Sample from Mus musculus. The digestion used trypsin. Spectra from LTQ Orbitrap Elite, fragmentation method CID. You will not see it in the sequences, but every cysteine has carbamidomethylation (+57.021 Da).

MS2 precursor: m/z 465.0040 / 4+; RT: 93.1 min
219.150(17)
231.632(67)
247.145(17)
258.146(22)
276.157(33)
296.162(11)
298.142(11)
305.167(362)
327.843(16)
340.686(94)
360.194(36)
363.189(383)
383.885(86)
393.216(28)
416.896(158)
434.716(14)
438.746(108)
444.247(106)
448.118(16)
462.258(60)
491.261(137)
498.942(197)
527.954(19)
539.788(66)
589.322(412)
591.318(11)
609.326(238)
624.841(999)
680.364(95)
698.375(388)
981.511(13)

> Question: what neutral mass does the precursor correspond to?
Take the m/z, subtract 1.00728, multiply what remains by 4, and you get 1855.987 Da.

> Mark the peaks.
624.841 → b(12)(2+)
589.322 → b(11)(2+)
698.375 → b(13)(2+)
363.189 → y(3)
305.167 → y(5)(2+)
609.326 → y(5)
498.942 → b(14)(3+)
416.896 → b(12)(3+)
491.261 → b(9)(2+)
438.746 → y(8)(2+)
444.247 → y(4)-H2O
680.364 → y(6)
340.686 → y(6)(2+)
231.632 → y(4)(2+)
539.788 → b(10)(2+)
462.258 → y(4)
360.194 → b(10)(3+)
276.157 → y(2)
393.216 → b(11)(3+)
258.146 → y(2)-H2O
527.954 → b(15)(3+)
219.150 → internal-FV-CO
247.145 → internal-FV
327.843 → b(9)(3+)
434.716 → b(8)(2+)
981.511 → b(9)
591.318 → y(5)-H2O
296.162 → y(5)-H2O(2+)

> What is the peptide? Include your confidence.
TSSADRHLIPVAFVSEK (prob. 99%)